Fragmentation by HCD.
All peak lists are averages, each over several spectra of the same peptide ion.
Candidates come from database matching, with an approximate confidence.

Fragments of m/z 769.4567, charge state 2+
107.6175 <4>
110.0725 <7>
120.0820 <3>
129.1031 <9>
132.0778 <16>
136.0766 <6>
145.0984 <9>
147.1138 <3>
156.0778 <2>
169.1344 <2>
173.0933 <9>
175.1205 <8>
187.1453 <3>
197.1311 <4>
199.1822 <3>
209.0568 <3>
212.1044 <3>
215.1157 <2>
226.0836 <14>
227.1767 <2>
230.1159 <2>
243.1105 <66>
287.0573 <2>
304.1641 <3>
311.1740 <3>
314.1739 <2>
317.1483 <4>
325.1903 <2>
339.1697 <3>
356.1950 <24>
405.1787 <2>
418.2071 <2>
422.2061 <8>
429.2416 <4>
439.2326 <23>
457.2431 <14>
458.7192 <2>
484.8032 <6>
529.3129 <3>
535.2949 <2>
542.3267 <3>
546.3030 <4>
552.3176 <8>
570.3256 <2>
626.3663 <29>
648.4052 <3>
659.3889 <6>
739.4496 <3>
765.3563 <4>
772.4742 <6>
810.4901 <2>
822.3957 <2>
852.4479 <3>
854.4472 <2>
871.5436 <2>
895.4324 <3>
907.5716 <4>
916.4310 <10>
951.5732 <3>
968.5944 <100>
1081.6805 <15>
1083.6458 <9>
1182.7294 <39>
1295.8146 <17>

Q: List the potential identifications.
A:
- NQITLPVILKNER [confident, 99%]

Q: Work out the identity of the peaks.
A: y8 at 968.59, b2 at 243.11, y10 at 1182.73, b3 at 356.20, b4-H2O at 439.23, y11 at 1295.81, y9 at 1081.68, b4 at 457.24, b2-NH3 at 226.08, b5-H2O at 552.32, y1 at 175.12, y8(2+) at 484.80, y5 at 659.39, y6 at 772.47, internal PV at 197.13, a4 at 429.24, y4 at 546.30, y11(2+) at 648.41, y8-NH3 at 951.57, b3-NH3 at 339.17, a5 at 542.33, internal IL-CO at 199.18, y2 at 304.16, internal IL at 227.18, b5 at 570.33, y7 at 871.54, y3 at 418.21, internal PV-CO at 169.13, a2 at 215.12